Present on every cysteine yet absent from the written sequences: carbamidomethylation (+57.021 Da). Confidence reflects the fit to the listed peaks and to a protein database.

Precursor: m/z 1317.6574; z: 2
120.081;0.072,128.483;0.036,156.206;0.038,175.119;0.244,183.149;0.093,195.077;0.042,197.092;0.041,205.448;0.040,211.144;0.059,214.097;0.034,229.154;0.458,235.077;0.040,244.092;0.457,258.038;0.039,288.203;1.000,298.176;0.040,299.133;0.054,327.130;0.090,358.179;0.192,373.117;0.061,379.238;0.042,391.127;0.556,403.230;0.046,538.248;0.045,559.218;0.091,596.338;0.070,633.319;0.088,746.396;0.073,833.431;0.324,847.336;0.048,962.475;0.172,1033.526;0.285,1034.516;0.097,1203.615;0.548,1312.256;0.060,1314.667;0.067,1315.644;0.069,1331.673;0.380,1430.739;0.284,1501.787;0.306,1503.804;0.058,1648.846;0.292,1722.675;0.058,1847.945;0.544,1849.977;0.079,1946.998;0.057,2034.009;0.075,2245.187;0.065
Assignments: 120.08 Imm-F, 175.12 y1, 183.15 int PL-28, 211.14 int PL, 244.09 b2, 288.20 y2, 298.18 int PLS, 327.13 b3-64, 358.18 int M(ox)PL, 373.12 b3-18, 391.13 b3, 403.23 y3, 596.34 int PLSVAQ, 633.32 y5, 746.40 y6, 833.43 y7, 962.48 y8, 1033.53 y9, 1203.62 y11, 1314.67 y12-17, 1331.67 y12, 1430.74 y13, 1501.79 y14, 1648.85 y15, 1847.95 y17, 1947.00 y18
First choice: DQM(ox)PLSVAQFAVQGLAESLTEDLR
Match confidence: 99%
Close rivals: nothing close
PTMs: oxidation on M3; Elemental formula: C113H184N30O40S; Monoisotopic mass: 2633.3007 Da; Mass error: -0.2 ppm; Explained intensity: 80%; Bond coverage: 17 of 23; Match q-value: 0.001; Neutral mass: 2633.300 Da; Residues whose order the peaks leave open: D1-Q2, P4-S6, A8-Q9, G14-L15, T20-E21

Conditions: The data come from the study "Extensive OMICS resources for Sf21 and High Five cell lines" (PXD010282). The study's record names Spodoptera frugiperda and Trichoplusia ni. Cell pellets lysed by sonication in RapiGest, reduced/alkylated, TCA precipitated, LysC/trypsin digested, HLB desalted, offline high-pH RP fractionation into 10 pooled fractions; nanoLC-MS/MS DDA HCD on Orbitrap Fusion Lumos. The sample: strain: Sf21; material: cells; extract: tryptic peptides, high pH reversed-phase prefractionated; method: MaxQuant Andromeda peak list, HCD FTMS. The proteins were cleaved with trypsin. Note that fragments of known charge are reported as if singly charged.